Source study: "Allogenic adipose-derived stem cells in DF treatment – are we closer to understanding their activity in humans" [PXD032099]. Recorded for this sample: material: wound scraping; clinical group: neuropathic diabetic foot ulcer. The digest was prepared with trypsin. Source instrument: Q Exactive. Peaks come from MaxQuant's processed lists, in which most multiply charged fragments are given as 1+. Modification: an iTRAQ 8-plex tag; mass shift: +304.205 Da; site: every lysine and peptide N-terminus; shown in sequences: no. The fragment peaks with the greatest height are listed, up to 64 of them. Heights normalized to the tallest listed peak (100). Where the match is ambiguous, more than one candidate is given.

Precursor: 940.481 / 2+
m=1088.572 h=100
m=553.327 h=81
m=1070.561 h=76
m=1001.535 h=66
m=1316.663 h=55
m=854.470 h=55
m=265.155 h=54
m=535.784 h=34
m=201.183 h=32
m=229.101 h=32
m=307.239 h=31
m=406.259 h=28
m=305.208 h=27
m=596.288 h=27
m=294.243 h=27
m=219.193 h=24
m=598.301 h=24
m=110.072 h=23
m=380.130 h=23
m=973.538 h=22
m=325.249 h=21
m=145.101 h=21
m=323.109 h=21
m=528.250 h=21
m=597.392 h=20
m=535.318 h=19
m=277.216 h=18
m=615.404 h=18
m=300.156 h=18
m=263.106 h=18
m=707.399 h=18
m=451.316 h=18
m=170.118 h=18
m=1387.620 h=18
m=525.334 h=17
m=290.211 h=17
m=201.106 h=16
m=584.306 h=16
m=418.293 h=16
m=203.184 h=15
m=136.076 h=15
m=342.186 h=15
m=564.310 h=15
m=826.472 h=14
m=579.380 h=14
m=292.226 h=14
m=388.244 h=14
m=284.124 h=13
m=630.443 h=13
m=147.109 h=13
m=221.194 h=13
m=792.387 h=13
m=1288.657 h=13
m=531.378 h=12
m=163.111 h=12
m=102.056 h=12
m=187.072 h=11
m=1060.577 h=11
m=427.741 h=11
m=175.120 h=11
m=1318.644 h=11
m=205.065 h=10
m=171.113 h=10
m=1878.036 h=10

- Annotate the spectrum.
  1088.572 is b7; 553.327 is b2; 1070.561 is b7-H2O; 1001.535 is b6; 1316.663 is b9; 854.470 is b5; 265.155 is y2; 406.259 is b1; 973.538 is a6; 528.250 is PMLGE internal; 535.318 is b2-H2O; 300.156 is LGE internal; 707.399 is b4; 525.334 is a2; 342.186 is PML internal; 564.310 is y5; 826.472 is a5; 792.387 is y7; 102.056 is immonium E; 1060.577 is a7

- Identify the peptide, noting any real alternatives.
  {"TFPGFFSPMLGEFV": "99%"}

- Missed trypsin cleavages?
  Missed sites: 0.

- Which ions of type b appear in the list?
  b1, b2, b4, b5, b6, b7 and b9.

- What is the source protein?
  Fibrinogen alpha chain (FGA, P02671), residues 528 to 541.